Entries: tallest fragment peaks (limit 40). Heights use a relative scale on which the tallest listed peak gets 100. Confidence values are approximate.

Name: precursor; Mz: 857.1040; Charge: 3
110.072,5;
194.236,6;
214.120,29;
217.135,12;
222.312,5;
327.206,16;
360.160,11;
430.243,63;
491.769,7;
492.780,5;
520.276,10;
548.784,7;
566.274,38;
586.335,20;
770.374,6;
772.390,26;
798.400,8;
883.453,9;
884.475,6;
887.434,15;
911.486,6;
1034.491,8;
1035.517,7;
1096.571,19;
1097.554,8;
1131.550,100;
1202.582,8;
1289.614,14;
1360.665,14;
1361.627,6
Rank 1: VNIIDDGALAGGIASAPFDGEGVPTGR (confidence 0.99)
PTMs: none; Molecular formula: C111H177N31O39; Monoisotopic mass: 2568.2820 Da; Backbone bonds with an ion: 14 of 26; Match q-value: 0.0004; Termini: one end was not made by the enzyme; Residues whose order the peaks leave open: V1-N2, I4-A8, A10-G12, G20-E21, G22-V23, P24-R27
Labelled peaks: 214.120 [b2]; 327.206 [b3]; 430.243 [y4]; 566.274 [y11 2+]; 586.335 [y6]; 772.390 [y8]; 798.400 [b8]; 887.434 [y9]; 911.486 [b9]; 1034.491 [y10]; 1096.571 [b12]; 1131.550 [y11]; 1202.582 [y12]; 1289.614 [y13]; 1360.665 [y14]

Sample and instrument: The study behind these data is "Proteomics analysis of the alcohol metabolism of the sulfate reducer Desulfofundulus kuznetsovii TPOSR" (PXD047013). The origin of the sample is Desulfofundulus sp. TPOSR. Conditions of this sample: strain: TPOSR (DSM 110707); genome: GCF_011393055.1; material: cells; time: mid-exponential phase. For digestion, trypsin was used. Which instrument and fragmentation? Orbitrap Exploris 480 and HCD.